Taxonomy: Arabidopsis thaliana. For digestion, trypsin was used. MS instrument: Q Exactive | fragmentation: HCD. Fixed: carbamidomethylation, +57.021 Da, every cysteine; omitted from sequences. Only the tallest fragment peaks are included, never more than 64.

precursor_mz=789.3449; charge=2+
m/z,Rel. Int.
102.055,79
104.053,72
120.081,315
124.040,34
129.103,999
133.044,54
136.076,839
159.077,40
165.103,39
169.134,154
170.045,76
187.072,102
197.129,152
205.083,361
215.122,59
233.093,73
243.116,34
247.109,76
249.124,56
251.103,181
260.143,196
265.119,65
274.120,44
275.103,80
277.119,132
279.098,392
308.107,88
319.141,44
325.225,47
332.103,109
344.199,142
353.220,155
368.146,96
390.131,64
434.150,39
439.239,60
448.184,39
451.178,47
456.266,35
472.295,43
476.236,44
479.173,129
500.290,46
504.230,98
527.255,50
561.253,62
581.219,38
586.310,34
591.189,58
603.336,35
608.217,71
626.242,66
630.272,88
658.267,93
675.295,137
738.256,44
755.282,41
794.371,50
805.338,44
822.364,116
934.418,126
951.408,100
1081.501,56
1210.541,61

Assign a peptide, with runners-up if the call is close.
MKPVFCGNFEYDA
ID confidence: 99%
Other possibilities: none in contention

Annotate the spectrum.
imm. E = 102.055; imm. M = 104.053; imm. F = 120.081; imm. C(cam) = 133.044; imm. Y = 136.076; y2-H2O = 187.072; y2 = 205.083; b2-NH3 = 243.116; b2 = 260.143; GNF internal = 319.141; KPV internal = 325.225; CGN internal = 332.103; PVF internal = 344.199; y3 = 368.146; b4-NH3 = 439.239; GNFE internal = 448.184; b4 = 456.266; KPVF internal = 472.295; FCGN internal = 479.173; PVFC internal = 504.230; PVFCG internal = 561.253; b5-NH3 = 586.310; b5 = 603.336; y5-H2O = 626.242; PVFCGN internal = 675.295; b9 = 1081.501; b10 = 1210.541

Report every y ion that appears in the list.
y2 and y3.

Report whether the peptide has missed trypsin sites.
None present.

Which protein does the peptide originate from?
Serine/arginine-rich splicing factor RS40 (RS40, P92965), residues 1 to 13; number of other genes with the same peptide: 6.